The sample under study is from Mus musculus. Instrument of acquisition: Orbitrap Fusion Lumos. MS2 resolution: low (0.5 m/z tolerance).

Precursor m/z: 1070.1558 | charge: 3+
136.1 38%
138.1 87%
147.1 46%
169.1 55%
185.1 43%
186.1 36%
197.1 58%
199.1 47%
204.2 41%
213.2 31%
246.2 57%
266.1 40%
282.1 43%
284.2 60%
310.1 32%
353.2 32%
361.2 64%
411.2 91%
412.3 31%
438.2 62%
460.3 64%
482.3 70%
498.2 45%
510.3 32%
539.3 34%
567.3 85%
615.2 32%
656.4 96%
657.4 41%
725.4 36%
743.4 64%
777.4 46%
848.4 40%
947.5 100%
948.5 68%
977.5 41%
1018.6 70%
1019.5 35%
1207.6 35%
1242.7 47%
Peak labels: no ion series assigned
Top hit: unidentified
Neutral mass: 3207.446 Da